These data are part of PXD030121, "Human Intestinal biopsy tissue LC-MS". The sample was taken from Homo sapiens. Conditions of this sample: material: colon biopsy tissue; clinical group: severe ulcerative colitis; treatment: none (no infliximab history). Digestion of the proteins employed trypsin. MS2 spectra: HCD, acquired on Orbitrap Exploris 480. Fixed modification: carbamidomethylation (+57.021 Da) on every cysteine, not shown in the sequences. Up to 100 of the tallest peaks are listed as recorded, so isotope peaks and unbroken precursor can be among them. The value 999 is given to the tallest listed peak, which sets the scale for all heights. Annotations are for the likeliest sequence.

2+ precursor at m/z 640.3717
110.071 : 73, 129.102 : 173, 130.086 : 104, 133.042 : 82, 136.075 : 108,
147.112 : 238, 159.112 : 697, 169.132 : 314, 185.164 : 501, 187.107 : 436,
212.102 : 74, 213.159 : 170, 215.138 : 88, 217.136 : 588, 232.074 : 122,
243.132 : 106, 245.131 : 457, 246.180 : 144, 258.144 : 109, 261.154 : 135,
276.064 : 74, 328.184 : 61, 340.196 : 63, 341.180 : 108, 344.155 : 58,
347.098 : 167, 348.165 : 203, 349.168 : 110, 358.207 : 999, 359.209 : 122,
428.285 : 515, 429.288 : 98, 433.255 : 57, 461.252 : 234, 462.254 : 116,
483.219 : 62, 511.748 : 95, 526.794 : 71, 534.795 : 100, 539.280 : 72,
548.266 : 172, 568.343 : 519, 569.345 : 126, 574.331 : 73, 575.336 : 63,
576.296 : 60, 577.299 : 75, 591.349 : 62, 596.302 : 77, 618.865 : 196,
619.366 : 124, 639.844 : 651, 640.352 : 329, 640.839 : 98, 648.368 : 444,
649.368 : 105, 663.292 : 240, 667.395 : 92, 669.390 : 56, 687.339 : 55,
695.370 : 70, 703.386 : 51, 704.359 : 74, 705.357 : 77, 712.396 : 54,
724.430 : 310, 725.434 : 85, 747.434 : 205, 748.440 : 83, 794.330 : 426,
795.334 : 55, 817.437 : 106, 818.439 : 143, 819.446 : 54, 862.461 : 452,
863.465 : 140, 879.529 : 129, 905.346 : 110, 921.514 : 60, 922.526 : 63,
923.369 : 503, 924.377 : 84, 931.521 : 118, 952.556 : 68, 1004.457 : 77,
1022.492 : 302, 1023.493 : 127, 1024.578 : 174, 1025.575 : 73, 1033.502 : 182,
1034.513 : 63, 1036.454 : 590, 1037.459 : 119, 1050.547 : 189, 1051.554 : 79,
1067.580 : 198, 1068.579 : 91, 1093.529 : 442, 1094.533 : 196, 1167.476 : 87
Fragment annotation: 147.112 is y1+ +K, 261.154 is y2+ +N, 358.207 is y3+ +P, 568.343 is y5+ +PI, 724.430 is y7+ +GV, 952.556 is y9+ +GK(+43.01), 1067.580 is y10+ +D, 213.159 is b2+ +LV, 328.184 is b3+ +D, 712.396 is b7+, 922.526 is b9+ +PI, 129.102 is y1-H2O+, 130.086 is y1-NH3+, 340.196 is y3-H2O+, 341.180 is y3-NH3+, 1050.547 is y10-NH3+, 539.280 is b5-NH3+, 596.302 is b6-NH3+, 695.370 is b7-NH3+, 185.164 is a2+, 344.155 is int DGK(+43.01), 359.209 is y3+ M+1, 569.345 is y5+ M+1, 725.434 is y7+ M+1, 1051.554 is y10-NH3+ M+1, 1068.579 is y10+ M+1
Peptide matches:
* LVDGK(+43.01)GVPIPNK (prob. 90%)
Formula: C57H98N16O17; Calculated monoisotopic mass: 1278.7296 Da; Mass error: -0.6 ppm; Explained intensity: 26%; Cleavages seen: 7 of 11; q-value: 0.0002